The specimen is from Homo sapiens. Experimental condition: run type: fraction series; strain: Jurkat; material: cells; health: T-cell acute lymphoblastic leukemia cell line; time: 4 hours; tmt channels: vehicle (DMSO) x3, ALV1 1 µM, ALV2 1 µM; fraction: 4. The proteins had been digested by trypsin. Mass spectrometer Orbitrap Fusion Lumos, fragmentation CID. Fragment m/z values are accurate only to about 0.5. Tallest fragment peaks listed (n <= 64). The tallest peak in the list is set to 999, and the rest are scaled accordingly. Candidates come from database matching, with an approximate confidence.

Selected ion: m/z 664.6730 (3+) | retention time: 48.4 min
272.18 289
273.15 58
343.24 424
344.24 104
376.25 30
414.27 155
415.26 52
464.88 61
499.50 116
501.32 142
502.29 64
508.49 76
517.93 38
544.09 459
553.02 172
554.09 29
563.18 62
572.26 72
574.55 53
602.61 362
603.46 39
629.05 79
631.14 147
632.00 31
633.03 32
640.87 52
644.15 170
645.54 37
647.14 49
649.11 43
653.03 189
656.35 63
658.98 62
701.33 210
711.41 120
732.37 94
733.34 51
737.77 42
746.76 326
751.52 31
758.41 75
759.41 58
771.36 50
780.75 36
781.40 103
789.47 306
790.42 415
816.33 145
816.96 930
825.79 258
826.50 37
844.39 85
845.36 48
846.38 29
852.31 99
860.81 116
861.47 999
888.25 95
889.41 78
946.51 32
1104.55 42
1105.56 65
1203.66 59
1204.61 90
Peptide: [TMT6plex]-SVGDGLSTSAVGC[Carbamidomethyl]ASAAPR [firm]
Monoisotopic mass: 1990.9945 Da; Intensity explained: 44%; Cleavages seen: 11 of 18; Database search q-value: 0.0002; From protein: DNA excision repair protein ERCC-6 (ERCC6, Q03468); Protein's organism: Homo sapiens
Fragment assignments: {"272.18": "y2", "343.24": "y3", "414.27": "y4", "501.32": "y5", "572.26": "y6", "732.37": "y7", "789.47": "y8", "574.55": "y12++", "758.41": "b6", "946.51": "b8", "1104.55": "b10", "553.02": "b10++", "1203.66": "b11", "602.61": "b11++", "631.14": "b12++", "746.76": "b14++", "825.79": "b16++", "860.81": "b17++", "771.36": "y8-H2O", "544.09": "b10-H2O++", "816.33": "b16-H2O++", "415.26": "y4 isotope", "502.29": "y5 isotope", "733.34": "y7 isotope"}